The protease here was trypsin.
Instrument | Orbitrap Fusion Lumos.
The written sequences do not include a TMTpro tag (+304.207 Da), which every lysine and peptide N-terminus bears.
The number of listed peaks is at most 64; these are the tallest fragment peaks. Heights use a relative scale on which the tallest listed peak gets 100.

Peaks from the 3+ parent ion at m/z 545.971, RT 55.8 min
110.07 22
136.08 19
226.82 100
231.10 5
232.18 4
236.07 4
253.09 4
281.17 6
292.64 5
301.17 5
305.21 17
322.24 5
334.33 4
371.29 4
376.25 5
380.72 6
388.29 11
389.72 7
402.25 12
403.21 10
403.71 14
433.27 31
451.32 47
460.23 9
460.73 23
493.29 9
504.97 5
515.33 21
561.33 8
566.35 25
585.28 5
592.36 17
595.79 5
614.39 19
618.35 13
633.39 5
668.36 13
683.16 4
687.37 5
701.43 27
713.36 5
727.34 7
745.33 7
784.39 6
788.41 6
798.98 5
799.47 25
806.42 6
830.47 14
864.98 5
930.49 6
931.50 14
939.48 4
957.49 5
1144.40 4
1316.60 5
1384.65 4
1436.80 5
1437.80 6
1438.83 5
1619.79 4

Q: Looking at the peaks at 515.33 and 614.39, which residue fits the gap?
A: The difference is 99.06, which corresponds to valine (V), residue mass 99.07.

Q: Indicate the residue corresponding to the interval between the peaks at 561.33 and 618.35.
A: Delta = 57.02; match: glycine (G) (residue mass 57.02).

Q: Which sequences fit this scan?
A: QQGSTESVLNLR
Chance of being right: 99%

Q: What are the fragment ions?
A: 402.25 y3+, 515.33 y4+, 614.39 y5+, 701.43 y6+, 830.47 y7+, 433.27 b1+, 561.33 b2+, 618.35 b3+, 806.42 b5+, 687.37 b4-H2O+, 788.41 b5-H2O+, 305.21 whole tag

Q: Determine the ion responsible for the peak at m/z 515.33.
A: Peak m/z 515.33 -> y4+: the last 4 residues (LNLR), charge 1+.

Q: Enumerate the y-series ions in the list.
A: y3, y4, y5, y6 and y7.

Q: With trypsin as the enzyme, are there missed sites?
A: Zero missed sites.

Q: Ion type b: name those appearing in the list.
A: b1, b2, b3 and b5.